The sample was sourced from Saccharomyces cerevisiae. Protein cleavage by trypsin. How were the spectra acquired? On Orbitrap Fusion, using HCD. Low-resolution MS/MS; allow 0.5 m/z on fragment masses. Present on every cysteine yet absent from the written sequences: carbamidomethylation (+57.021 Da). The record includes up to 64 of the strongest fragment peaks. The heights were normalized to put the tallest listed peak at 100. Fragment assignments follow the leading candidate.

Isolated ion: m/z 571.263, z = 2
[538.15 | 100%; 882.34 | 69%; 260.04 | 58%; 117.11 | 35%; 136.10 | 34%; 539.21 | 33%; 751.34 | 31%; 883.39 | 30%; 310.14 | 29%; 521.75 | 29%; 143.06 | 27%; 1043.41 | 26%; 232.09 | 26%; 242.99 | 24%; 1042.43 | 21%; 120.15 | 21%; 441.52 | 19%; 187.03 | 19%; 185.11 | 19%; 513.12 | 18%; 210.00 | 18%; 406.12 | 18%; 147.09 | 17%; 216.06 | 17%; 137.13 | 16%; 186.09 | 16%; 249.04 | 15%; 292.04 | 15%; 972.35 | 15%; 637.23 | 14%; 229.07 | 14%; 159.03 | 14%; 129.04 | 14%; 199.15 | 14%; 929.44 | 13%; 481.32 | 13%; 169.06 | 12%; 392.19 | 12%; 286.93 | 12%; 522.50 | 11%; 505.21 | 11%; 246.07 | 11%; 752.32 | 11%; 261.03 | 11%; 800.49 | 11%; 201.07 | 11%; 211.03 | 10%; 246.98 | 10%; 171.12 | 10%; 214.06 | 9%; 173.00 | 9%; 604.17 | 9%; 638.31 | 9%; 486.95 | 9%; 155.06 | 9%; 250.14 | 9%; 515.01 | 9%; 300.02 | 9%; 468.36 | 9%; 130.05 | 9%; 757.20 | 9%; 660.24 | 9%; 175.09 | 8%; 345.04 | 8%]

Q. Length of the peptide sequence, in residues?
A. 9 residues long.

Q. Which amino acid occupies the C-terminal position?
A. That is lysine (K).

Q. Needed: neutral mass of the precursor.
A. That works out to 1140.511 Da: (m/z − 1.00728) × 2.

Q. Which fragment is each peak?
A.
y1	147.09
y2	310.14
y4	538.15
y5	637.23
y6	751.34
y7	882.34
y8	1042.43
y8++	521.75
b2	260.04
b4	505.21
b5	604.17
y1-H2O	129.04
a2	232.09
Y immonium	136.10
y4 iso1	539.21
y6 iso1	752.32
y7 iso1	883.39

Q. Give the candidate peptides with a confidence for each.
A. VCMNVPMYK
ID confidence: confident, 99%
Not ruled out: none found

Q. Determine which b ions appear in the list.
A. b2, b4 and b5.

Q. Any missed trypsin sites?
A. There are none.